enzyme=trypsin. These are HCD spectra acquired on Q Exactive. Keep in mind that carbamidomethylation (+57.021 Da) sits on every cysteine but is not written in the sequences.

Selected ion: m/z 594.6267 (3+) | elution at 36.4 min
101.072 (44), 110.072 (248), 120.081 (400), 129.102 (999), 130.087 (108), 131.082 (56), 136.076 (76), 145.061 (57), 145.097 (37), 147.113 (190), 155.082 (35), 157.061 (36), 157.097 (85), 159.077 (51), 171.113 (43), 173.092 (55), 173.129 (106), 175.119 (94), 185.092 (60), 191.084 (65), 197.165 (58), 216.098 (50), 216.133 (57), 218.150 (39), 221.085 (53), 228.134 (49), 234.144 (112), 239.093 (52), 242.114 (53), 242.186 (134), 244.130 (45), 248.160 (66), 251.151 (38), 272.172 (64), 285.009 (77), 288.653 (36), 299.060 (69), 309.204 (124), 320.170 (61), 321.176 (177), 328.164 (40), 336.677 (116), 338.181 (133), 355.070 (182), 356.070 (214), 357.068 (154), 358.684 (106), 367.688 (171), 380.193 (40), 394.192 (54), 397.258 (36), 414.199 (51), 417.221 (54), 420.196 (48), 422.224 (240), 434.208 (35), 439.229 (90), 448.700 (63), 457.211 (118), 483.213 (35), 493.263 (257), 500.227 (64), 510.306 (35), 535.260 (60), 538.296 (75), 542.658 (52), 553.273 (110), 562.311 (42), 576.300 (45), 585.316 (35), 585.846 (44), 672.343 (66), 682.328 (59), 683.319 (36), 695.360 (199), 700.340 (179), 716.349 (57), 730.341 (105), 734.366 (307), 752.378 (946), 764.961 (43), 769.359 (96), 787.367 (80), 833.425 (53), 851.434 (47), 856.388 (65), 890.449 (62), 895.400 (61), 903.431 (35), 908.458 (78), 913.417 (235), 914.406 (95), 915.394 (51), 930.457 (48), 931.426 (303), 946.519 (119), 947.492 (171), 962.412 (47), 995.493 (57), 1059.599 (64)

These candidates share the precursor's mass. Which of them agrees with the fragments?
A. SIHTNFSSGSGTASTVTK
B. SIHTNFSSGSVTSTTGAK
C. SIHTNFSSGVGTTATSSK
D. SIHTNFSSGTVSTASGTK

Choice C, SIHTNFSSGVGTTATSSK. Tally of matched b and y ions: 12 for A, 12 for B, 16 for C and 12 for D.

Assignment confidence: very strong, 99%
Fragment annotation:
110.072 → H immonium
120.081 → F immonium
129.102 → y1-H2O
130.087 → y1-NH3
131.082 → int. GT-CO
145.061 → int. SG
145.097 → int. TA-CO
147.113 → y1
155.082 → int. TA-H2O
157.097 → int. GV
159.077 → int. GT
173.092 → int. TA
173.129 → a2
216.098 → int. TN
216.133 → y2-H2O
234.144 → y2
244.130 → int. SGV
251.151 → int. IH
288.653 → y6-H2O++
320.170 → b3-H2O
321.176 → y3
338.181 → b3
367.688 → y8-H2O++
394.192 → b7++
417.221 → y9-H2O++
422.224 → y4
439.229 → b4
457.211 → b9-H2O++
493.263 → y5
500.227 → int. HTNF
535.260 → b5-H2O
553.273 → b5
576.300 → y6-H2O
672.343 → a6
682.328 → b6-H2O
683.319 → b6-NH3
695.360 → y7
700.340 → b6
734.366 → y8-H2O
752.378 → y8
769.359 → b7-H2O
787.367 → b7
833.425 → y9-H2O
856.388 → b8-H2O
890.449 → y10-H2O
903.431 → a9
908.458 → y10
913.417 → b9-H2O
914.406 → b9-NH3
931.426 → b9
995.493 → y11